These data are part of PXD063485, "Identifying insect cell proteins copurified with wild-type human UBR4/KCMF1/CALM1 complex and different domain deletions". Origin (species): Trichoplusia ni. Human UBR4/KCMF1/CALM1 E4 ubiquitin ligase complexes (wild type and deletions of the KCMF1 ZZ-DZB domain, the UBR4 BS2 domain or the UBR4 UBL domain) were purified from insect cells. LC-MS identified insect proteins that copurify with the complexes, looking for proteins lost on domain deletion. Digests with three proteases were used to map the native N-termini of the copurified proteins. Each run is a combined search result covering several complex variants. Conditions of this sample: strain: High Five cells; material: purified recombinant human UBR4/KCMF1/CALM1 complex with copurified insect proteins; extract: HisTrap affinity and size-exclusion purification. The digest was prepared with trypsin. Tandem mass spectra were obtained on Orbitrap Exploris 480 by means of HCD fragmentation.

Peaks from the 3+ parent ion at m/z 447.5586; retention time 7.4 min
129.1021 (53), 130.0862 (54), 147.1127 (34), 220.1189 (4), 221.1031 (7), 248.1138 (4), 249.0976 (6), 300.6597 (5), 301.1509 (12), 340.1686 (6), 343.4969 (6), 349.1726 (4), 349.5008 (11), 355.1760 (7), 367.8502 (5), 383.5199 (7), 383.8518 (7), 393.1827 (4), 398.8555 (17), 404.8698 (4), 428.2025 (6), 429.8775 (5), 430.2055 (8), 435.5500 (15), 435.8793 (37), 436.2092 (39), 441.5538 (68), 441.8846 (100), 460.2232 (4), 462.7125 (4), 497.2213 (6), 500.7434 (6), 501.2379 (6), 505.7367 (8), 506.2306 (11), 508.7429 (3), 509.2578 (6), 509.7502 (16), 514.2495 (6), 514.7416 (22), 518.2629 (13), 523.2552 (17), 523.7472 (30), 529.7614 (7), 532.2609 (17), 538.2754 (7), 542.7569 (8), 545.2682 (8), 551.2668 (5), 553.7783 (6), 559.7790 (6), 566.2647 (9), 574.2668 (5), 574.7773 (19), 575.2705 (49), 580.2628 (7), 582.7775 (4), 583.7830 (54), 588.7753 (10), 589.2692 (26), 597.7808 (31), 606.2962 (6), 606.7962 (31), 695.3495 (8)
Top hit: QHRSHSRSSMK (99%)
Modifications: none | Molecular formula: C52H89N23O17S | Calculated mass: 1339.6527 Da | Precursor error: +0.9 ppm | Share of listed intensity explained: 48% | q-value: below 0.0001 | Source protein: Cyclin-dependent kinase 12 (LOC113492083, A0A7E5VA88) | Protein positions: 99-109 | Species: Trichoplusia ni | Precursor neutral mass: 1339.654 Da | Order not fixed by the main ion series: S6-S9
Fragment assignments:
129.10 y1-H2O
130.09 y1-NH3
147.11 y1
248.11 b2-H2O
249.10 b2-NH3
404.87 y10+++
441.55 parent-H2O+++
441.88 parent-NH3+++
460.22 y8++
509.26 b4
523.26 b9-H2O++
523.75 b9-NH3++
529.76 y9-NH3++
532.26 b9++
538.28 y9++
588.78 b10-H2O++
589.27 b10-NH3++
597.78 b10++
695.35 y6